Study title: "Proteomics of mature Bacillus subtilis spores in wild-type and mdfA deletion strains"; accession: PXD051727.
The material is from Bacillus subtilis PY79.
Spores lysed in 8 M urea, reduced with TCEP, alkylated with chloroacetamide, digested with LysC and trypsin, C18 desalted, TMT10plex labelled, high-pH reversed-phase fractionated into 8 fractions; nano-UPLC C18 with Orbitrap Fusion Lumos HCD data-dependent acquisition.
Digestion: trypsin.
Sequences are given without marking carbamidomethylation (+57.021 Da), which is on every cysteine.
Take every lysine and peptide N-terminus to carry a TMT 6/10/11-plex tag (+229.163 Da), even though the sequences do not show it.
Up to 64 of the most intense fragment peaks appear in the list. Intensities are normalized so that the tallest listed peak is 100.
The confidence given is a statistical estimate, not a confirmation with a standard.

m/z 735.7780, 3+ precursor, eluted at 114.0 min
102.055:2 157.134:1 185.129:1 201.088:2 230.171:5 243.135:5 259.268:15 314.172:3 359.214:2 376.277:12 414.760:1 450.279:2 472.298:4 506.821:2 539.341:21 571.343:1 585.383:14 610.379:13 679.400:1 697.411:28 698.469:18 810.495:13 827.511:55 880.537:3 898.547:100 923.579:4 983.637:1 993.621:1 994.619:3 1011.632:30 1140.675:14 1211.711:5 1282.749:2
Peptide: EIIIEAIEAALISAYK
Estimated confidence: secure
Modified residues: only the fixed ones | Formula: C97[13C]8H175N19[15N]2O29 | Calculated mass: 2204.3074 Da | Precursor error: +2.2 ppm | Intensity explained: 94% | Bonds covered: 15 of 15 | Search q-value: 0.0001 | Protein's organism: Bacillus subtilis | Precursor neutral mass: 2204.312 Da | Order not fixed by the main ion series: none
Assigned peaks: Imm-E 102.055 | internal AI-CO 157.134 | internal AI 185.129 | internal EA 201.088 | whole tag 230.171 | internal IE 243.135 | internal IEA 314.172 | b1+ 359.214 | y1+ 376.277 | b2+ 472.298 | y2+ 539.341 | b3+ 585.383 | y3+ 610.379 | y4-H2O+ 679.400 | y4+ 697.411 | b4+ 698.469 | y5+ 810.495 | b5+ 827.511 | b6-H2O+ 880.537 | b6+ 898.547 | y6+ 923.579 | a7+ 983.637 | b7-H2O+ 993.621 | y7+ 994.619 | b7+ 1011.632 | b8+ 1140.675 | b9+ 1211.711 | b10+ 1282.749